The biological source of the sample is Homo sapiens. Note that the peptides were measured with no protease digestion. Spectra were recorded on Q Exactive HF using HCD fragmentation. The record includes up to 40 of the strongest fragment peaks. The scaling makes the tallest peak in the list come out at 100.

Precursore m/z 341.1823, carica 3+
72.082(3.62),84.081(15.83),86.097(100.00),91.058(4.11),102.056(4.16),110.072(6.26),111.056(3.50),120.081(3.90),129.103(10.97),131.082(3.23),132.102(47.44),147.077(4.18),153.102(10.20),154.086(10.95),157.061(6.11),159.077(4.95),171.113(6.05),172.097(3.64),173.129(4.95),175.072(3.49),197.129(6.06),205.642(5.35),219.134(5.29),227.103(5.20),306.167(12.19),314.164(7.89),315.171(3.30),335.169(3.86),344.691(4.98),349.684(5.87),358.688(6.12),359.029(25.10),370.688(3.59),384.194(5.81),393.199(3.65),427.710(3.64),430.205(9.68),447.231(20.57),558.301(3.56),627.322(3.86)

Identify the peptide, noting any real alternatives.
RESGKASSSL
ID confidence: confident, 99%

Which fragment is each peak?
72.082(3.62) ?,84.081(15.83) immonium K-NH3,86.097(100.00) immonium L/I,91.058(4.11) ?,102.056(4.16) immonium E,110.072(6.26) ?,111.056(3.50) ?,120.081(3.90) ?,129.103(10.97) ?,131.082(3.23) internal-AS-CO,132.102(47.44) y1,147.077(4.18) internal-SS-CO,153.102(10.20) ?,154.086(10.95) ?,157.061(6.11) internal-SS-H2O,159.077(4.95) internal-AS,171.113(6.05) ?,172.097(3.64) ?,173.129(4.95) ?,175.072(3.49) internal-SS,197.129(6.06) ?,205.642(5.35) ?,219.134(5.29) y2,227.103(5.20) ?,306.167(12.19) y3,314.164(7.89) ?,315.171(3.30) b6^2+,335.169(3.86) ?,344.691(4.98) ?,349.684(5.87) b7-H2O^2+,358.688(6.12) b7^2+,359.029(25.10) ?,370.688(3.59) ?,384.194(5.81) ?,393.199(3.65) y4,427.710(3.64) ?,430.205(9.68) b4,447.231(20.57) ?,558.301(3.56) b5,627.322(3.86) ?

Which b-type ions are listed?
b4, b5, b6 and b7.

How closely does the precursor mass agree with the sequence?
Calculation gives m/z 341.1806, hence an error of +5.0 ppm.

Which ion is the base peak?
The peak at m/z 86.097 belongs to immonium L/I, i.e. the immonium ion of leucine or isoleucine.

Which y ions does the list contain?
y1, y2, y3 and y4.